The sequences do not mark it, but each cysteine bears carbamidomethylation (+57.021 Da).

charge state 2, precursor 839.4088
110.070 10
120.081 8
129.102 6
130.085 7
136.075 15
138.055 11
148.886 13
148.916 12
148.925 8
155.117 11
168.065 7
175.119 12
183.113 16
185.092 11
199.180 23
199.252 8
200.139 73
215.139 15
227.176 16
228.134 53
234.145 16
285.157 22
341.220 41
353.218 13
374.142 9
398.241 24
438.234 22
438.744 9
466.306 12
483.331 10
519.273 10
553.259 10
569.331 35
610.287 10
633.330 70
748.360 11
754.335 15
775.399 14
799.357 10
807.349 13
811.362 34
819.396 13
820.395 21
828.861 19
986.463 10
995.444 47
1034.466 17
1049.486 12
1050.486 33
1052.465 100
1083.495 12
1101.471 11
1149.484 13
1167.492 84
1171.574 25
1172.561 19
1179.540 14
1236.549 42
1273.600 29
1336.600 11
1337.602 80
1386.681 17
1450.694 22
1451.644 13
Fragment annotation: 234.145 y2; 438.234 y4; 553.259 y5; 610.287 y6; 754.335 y8; 811.362 y9; 995.444 y11; 1052.465 y12; 1167.492 y13; 1337.602 y15; 1451.644 y16; 227.176 b2; 341.220 b3; 398.241 b4; 129.102 y1-H2O; 130.085 y1-NH3; 1034.466 y12-H2O; 1149.484 y13-H2O; 199.180 a2; 185.092 internal-PS; 200.139 internal-LN-CO; 228.134 internal-LN; 285.157 internal-LNG; 120.081 imm. F
Sequence: LLNGLDGPSGGSGDGFSK
Certainty: 0.99
PTMs: none | Elemental formula: C71H112N20O27 | Theoretical neutral mass: 1676.8006 Da | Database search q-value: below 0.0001 | Protein: Uncharacterized protein (TGME49_207370, S8GKV7)

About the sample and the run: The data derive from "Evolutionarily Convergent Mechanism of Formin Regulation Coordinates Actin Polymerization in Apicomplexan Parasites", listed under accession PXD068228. The sample derives from Toxoplasma gondii ME49. Digestion of the proteins employed trypsin. Note that the instrument was Orbitrap Eclipse.